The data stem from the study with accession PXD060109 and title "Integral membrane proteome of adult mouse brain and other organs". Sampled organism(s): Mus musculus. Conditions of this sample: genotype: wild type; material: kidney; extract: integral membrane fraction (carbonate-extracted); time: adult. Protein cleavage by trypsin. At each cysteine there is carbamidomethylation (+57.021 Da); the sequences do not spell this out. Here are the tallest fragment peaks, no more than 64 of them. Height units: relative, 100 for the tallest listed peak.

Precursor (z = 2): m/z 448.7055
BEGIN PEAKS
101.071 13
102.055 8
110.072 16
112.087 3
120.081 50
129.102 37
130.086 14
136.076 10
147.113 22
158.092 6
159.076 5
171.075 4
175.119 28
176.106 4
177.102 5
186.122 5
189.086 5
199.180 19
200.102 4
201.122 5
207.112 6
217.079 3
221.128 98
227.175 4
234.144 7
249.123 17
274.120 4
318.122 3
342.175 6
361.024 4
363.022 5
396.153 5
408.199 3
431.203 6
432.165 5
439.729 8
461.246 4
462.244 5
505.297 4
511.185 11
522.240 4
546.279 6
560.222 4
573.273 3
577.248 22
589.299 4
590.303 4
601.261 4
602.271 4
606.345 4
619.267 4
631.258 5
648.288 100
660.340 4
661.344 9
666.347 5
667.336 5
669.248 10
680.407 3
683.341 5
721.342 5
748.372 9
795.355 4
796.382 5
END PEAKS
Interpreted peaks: {"Q immonium": 101.07, "R-NH3 immonium": 112.09, "F immonium": 120.08, "y1-NH3": 158.09, "y1": 175.12, "int(AQ)": 200.10, "a2": 221.13, "b2": 249.12, "y2-NH3": 318.12, "y3-NH3": 432.17, "y4-NH3": 560.22, "y4": 577.25, "y5-NH3": 631.26, "y5": 648.29, "y6": 795.36}
Assignment: TFAQNCR (98%)
Chemical formula: C36H57N13O12S
Calculated monoisotopic mass: 895.3970 Da
Mass error: -0.7 ppm
Explained intensity: 52%
Cleavages seen: 4 of 6
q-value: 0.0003
Order taken from the database: Q4-C6